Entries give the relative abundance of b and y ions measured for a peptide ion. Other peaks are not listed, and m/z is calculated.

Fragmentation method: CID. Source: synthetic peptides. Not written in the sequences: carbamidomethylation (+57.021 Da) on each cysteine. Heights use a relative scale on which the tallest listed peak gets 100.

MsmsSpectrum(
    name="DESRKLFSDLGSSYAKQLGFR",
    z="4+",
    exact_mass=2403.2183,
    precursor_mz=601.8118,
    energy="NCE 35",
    mz_array=np.array([175.119, 190.108, 206.106, 243.801, 245.077, 250.154, 273.833, 308.656, 310.679, 322.187, 328.187, 332.109, 357.198, 360.177, 365.198, 374.727, 379.209, 386.208, 405.216, 410.245, 416.879, 438.732, 481.253, 482.248, 488.210, 491.777, 492.293, 510.263, 529.255, 535.293, 539.762, 552.934, 559.286, 578.809, 595.632, 596.304, 607.320, 616.305, 620.352, 624.815, 638.318, 639.679, 663.862, 668.331, 691.713, 711.847, 720.724, 721.375, 729.389, 744.043, 748.446, 764.891, 793.378, 819.484, 828.897, 838.426, 876.457, 892.944, 894.968, 956.974, 963.489, 982.547, 1013.516, 1042.026, 1069.579, 1078.516, 1080.582, 1115.561, 1156.611, 1191.600, 1213.632, 1248.622, 1326.716, 1335.654, 1422.686, 1585.749]),
    intensity_array=np.array([4, 1, 1, 2, 8, 1, 1, 1, 3, 6, 2, 4, 4, 4, 14, 14, 46, 3, 1, 11, 2, 16, 3, 14, 11, 11, 79, 3, 3, 17, 49, 6, 9, 18, 3, 1, 25, 18, 100, 4, 18, 6, 56, 6, 6, 16, 25, 89, 16, 3, 34, 94, 15, 29, 33, 40, 7, 45, 6, 1, 3, 4, 1, 1, 2, 4, 1, 1, 1, 2, 2, 1, 1, 1, 1, 1]),
    annotation=["y1", "y3++", "b5+++", "b6+++", "b2", "y6+++", "y7+++", "b5++", "y5++", "y2", "y8+++", "b3", "y9+++", "b9+++", "b6++", "y6++", "y3", "y10+++", "y11+++", "y7++", "b11+++", "b7++", "y13+++", "b8++", "b4", "y8++", "y4", "y14+++", "b14+++", "y9++", "b9++", "b15+++", "y15+++", "y10++", "b16+++", "b10++", "y11++", "b5", "y5", "b11++", "b17+++", "y17+++", "y12++", "b12++", "y18+++", "b13++", "y19+++", "y13++", "b6", "b20+++", "y6", "y14++", "b14++", "y7", "b15++", "y15++", "b7", "b16++", "y16++", "b17++", "b8", "y8", "b18++", "b19++", "y9", "b9", "y19++", "b20++", "y10", "b10", "y11", "b11", "y12", "b12", "b13", "b14"]
)

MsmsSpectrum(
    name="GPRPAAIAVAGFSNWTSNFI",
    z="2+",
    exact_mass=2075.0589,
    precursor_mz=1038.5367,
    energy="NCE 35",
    mz_array=np.array([311.183, 393.213, 408.235, 479.272, 480.245, 481.283, 550.310, 581.293, 598.333, 655.354, 663.394, 734.431, 748.394, 767.372, 798.918, 833.499, 842.434, 881.415, 899.455, 904.536, 961.500, 961.558, 968.447, 972.989, 1010.026, 1108.626, 1115.516, 1172.537, 1195.658, 1243.574, 1309.701, 1342.643, 1413.680, 1495.781, 1526.764, 1596.828, 1597.801, 1683.860, 1765.891, 1921.992]),
    intensity_array=np.array([4, 3, 1, 5, 4, 1, 12, 6, 2, 2, 30, 28, 9, 11, 11, 100, 11, 15, 26, 79, 21, 21, 18, 79, 18, 63, 5, 31, 13, 45, 23, 12, 14, 38, 4, 19, 12, 7, 9, 1]),
    annotation=["b3", "y3", "b4", "b5", "y4", "b11++", "b6", "y5", "b13++", "b14++", "b7", "b8", "b15++", "y6", "b16++", "b9", "b17++", "y7", "b18++", "b10", "y18++", "b11", "y8", "b19++", "y19++", "b12", "y9", "y10", "b13", "y11", "b14", "y12", "y13", "b15", "y14", "b16", "y15", "b17", "y17", "y18"]
)

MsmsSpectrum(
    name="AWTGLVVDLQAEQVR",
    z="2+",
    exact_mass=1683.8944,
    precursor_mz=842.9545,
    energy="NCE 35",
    mz_array=np.array([258.124, 274.187, 359.171, 402.246, 416.193, 422.238, 529.277, 529.285, 531.289, 578.820, 602.326, 628.345, 635.362, 714.396, 727.414, 730.384, 807.436, 955.525, 958.495, 1057.564, 1083.583, 1154.620, 1156.632, 1269.716, 1283.663, 1326.738, 1411.722, 1427.785, 1510.790]),
    intensity_array=np.array([1, 5, 2, 19, 1, 1, 13, 13, 31, 1, 47, 32, 1, 13, 26, 40, 4, 19, 79, 100, 25, 20, 48, 4, 16, 9, 12, 4, 18]),
    annotation=["b2", "y2", "b3", "y3", "b4", "y7++", "b5", "y9++", "y4", "y10++", "y5", "b6", "y11++", "y13++", "b7", "y6", "y14++", "b9", "y8", "y9", "b10", "b11", "y10", "y11", "b12", "y12", "b13", "y13", "b14"]
)

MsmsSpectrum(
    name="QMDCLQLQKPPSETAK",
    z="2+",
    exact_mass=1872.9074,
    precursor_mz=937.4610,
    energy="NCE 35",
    mz_array=np.array([319.198, 375.133, 429.240, 448.240, 493.269, 535.164, 535.272, 549.811, 573.276, 613.841, 632.325, 648.248, 670.328, 670.383, 729.378, 750.398, 776.307, 778.366, 807.911, 857.473, 864.408, 873.432, 889.391, 985.531, 1017.449, 1098.615, 1145.544, 1226.674, 1242.597, 1339.650, 1339.758, 1426.682, 1499.789, 1555.724, 1614.816, 1656.772, 1727.809, 1745.856]),
    intensity_array=np.array([2, 3, 1, 1, 1, 2, 2, 1, 1, 1, 8, 4, 2, 2, 100, 35, 4, 1, 11, 25, 7, 18, 8, 7, 11, 15, 11, 7, 1, 1, 1, 1, 2, 2, 1, 1, 1, 1]),
    annotation=["y3", "b3", "y8++", "y4", "y9++", "b4", "y5", "y10++", "b9++", "y11++", "y6", "b5", "b11++", "y12++", "y7", "y13++", "b6", "b13++", "y14++", "y8", "b15++", "y15++", "b7", "y9", "b8", "y10", "b9", "y11", "b10", "b11", "y12", "b12", "y13", "b13", "y14", "b14", "b15", "y15"]
)

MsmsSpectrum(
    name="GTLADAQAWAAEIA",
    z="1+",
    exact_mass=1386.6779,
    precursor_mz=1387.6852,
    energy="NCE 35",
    mz_array=np.array([458.225, 529.262, 657.320, 660.335, 728.357, 731.372, 859.431, 914.437, 930.468, 985.474, 1045.495, 1056.511, 1116.532, 1185.553, 1229.616, 1298.638, 1330.664]),
    intensity_array=np.array([1, 2, 2, 1, 7, 1, 1, 11, 1, 15, 1, 15, 1, 48, 1, 100, 1]),
    annotation=["b5", "b6", "b7", "y6", "b8", "y7", "y8", "b9", "y9", "b10", "y10", "b11", "y11", "b12", "y12", "b13", "y13"]
)

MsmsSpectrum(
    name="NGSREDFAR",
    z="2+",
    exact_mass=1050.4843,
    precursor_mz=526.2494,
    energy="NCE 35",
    mz_array=np.array([172.072, 175.119, 208.106, 246.156, 259.104, 272.627, 319.151, 330.141, 393.224, 397.201, 403.675, 415.205, 439.194, 440.717, 469.228, 508.251, 544.247, 637.294, 659.274, 793.395, 806.343, 877.380, 880.427]),
    intensity_array=np.array([1, 12, 1, 2, 1, 1, 1, 1, 95, 2, 1, 4, 1, 4, 5, 27, 5, 8, 100, 1, 6, 20, 1]),
    annotation=["b2", "y1", "b4++", "y2", "b3", "b5++", "y5++", "b6++", "y3", "y6++", "b7++", "b4", "b8++", "y7++", "y8++", "y4", "b5", "y5", "b6", "y6", "b7", "b8", "y7"]
)